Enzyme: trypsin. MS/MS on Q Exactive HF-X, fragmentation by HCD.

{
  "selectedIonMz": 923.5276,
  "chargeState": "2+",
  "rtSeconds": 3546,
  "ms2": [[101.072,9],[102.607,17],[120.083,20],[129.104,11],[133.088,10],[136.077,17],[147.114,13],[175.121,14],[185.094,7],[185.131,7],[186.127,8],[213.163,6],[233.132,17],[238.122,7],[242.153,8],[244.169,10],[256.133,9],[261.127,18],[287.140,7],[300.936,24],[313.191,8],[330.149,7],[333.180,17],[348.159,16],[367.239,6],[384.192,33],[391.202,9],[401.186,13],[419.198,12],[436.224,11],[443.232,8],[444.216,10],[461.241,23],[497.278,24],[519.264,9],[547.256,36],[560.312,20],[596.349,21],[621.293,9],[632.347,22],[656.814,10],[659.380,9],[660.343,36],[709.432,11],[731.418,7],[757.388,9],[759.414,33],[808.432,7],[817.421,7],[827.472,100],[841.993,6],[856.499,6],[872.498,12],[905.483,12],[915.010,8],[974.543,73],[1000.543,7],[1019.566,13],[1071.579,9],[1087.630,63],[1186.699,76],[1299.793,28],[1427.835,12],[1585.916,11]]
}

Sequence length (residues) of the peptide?
17 residues in total.

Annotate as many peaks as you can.
147.114 is y1 +K; 333.180 is y3 +GE; 461.241 is y4 +Q; 560.312 is y5 +V; 659.380 is y6 +V; 827.472 is y8 +PA; 974.543 is y9 +F; 1087.630 is y10 +L; 1186.699 is y11 +V; 1299.793 is y12 +I; 1427.835 is y13 +Q; 1585.916 is y15 +SA; 841.993 is y16^2 +P; 261.127 is b2 +YP; 348.159 is b3 +S; 419.198 is b4 +A; 547.256 is b5 +Q; 660.343 is b6 +I; 759.414 is b7 +V; 872.498 is b8 +L; 1019.566 is b9 +F; 129.104 is y1-H2O; 443.232 is y4-H2O; 444.216 is y4-NH3; 330.149 is b3-H2O; 401.186 is b4-H2O; 233.132 is a2; 391.202 is a4; 519.264 is a5; 632.347 is a6; 731.418 is a7; 915.010 is p-NH3^2; 185.094 is internal-PS; 213.163 is internal-IV; 238.122 is internal-PSA-H2O; 242.153 is internal-QI; 256.133 is internal-PSA; 287.140 is internal-SAQ; 313.191 is internal-AQI; 367.239 is internal-PAVV; 384.192 is internal-PSAQ; 497.278 is internal-PSAQI; 596.349 is internal-PSAQIV; 101.072 is Imm-Q; 120.083 is Imm-F; 136.077 is Imm-Y

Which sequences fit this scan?
YPSAQIVLFPAVVQGEK (prob. 0.90)

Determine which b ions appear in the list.
b2, b3, b4, b5, b6, b7, b8 and b9.

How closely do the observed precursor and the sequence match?
Referenced to the computed m/z of 923.5091, the error is +20.0 ppm.

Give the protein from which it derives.
Exodeoxyribonuclease 7 large subunit (xseA, A0A9Q3XSM0, Leuconostoc gasicomitatum), residues 164 to 180.